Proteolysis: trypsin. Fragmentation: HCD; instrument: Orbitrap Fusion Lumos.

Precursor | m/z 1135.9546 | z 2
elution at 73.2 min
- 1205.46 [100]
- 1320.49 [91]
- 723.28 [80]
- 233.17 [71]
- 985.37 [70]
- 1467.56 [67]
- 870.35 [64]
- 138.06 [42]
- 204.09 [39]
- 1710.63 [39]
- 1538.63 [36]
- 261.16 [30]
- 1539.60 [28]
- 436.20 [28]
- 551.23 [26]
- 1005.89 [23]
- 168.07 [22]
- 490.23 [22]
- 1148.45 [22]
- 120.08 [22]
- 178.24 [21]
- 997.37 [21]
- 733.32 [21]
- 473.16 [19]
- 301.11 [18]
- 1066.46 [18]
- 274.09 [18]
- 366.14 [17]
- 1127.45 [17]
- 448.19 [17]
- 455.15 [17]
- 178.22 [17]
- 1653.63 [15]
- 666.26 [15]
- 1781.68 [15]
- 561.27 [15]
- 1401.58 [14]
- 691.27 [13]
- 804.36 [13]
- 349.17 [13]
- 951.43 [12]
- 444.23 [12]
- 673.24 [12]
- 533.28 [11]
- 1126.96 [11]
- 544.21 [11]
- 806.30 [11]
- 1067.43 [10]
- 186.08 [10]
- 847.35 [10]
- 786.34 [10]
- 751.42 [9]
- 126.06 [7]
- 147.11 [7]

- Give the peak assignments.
  147.11: y1 +K; 349.17: y3 +SD; 436.20: y4 +S; 551.23: y5 +D; 666.26: y6 +D; 723.28: y7 +G; 870.35: y8 +F; 985.37: y9 +D; 1148.45: y10 +Y; 1205.46: y11 +G; 1320.49: y12 +D; 1467.56: y13 +F; 1653.63: y15 +DA; 1710.63: y16 +G; 1781.68: y17 +A; 1005.89: y20++ +GGD; 261.16: b2 +FI; 490.23: b5 +GGD; 561.27: b6 +A; 733.32: b8 +GD; 804.36: b9 +A; 951.43: b10 +F; 1066.46: b11 +D; 1401.58: b14 +GYD; 997.37: y20-NH3++; 786.34: b9-H2O; 233.17: a2; 533.28: a6; 1126.96: precursor-H2O++; 1127.45: precursor-NH3++; 301.11: internal-GGDA; 120.08: imm(F)

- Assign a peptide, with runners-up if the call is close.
  FIGGDAGDAFDGYDFGDDSSDK
Conf.: near certain

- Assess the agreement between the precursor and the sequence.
  By calculation the m/z is 1135.9535, which means an error of +1.0 ppm.